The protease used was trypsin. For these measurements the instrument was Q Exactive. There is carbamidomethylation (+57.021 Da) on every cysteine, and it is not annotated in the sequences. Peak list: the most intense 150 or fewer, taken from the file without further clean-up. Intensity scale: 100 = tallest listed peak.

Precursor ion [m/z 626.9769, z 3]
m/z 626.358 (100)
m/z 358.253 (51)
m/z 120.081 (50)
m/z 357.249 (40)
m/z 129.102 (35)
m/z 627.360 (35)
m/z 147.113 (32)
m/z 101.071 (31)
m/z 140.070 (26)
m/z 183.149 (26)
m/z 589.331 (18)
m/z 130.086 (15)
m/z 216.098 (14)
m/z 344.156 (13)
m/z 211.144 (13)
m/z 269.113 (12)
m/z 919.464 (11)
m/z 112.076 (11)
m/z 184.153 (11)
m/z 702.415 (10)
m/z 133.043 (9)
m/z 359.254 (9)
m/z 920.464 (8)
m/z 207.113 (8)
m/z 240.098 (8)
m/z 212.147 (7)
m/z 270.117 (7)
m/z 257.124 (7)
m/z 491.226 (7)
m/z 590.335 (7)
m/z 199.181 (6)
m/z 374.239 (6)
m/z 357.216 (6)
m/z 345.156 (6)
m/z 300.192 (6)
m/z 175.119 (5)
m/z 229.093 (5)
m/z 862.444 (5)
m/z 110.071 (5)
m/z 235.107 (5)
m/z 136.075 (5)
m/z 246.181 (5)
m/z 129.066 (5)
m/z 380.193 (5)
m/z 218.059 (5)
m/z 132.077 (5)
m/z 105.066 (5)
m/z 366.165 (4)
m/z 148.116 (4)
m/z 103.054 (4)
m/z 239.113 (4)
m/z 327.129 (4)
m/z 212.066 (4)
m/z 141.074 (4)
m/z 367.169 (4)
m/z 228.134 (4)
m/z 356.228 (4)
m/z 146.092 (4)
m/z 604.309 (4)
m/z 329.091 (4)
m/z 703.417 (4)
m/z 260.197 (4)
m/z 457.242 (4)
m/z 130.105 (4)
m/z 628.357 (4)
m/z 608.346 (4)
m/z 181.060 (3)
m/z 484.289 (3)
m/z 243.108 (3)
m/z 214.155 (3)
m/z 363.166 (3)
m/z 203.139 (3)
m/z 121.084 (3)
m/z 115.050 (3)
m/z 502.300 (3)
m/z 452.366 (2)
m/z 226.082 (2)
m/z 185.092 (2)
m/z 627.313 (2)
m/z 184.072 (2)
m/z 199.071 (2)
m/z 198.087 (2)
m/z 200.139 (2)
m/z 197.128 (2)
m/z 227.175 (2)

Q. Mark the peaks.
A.
| m/z | ion |
|---|---|
| 101.071 | imm(Q) |
| 120.081 | imm(F) |
| 121.084 | imm(F) 13C |
| 129.102 | y1-H2O |
| 130.086 | y1-NH3 |
| 130.105 | y1-H2O 13C |
| 133.043 | imm(C(cam)) |
| 147.113 | y1 |
| 148.116 | y1 13C |
| 207.113 | a2 |
| 235.107 | b2 |
| 246.181 | y2 |
| 344.156 | internal-SQQ |
| 345.156 | internal-SQQ 13C |
| 356.228 | y3-H2O |
| 357.216 | y3-NH3 |
| 363.166 | b3 |
| 374.239 | y3 |
| 457.242 | internal-SQQL |
| 484.289 | y4-H2O |
| 491.226 | b4 |
| 502.300 | y4 |
| 589.331 | y5 |
| 590.335 | y5 13C |
| 604.309 | b5 |
| 702.415 | y6 |
| 703.417 | y6 13C |
| 862.444 | y7 |
| 919.464 | y8 |
| 920.464 | y8 13C |

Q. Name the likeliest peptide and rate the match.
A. FSQQLNNQGCLSQQVK (confidence 0.99)

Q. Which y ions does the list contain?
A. y1, y2, y3, y4, y5, y6, y7 and y8.

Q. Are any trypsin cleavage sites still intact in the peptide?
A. No.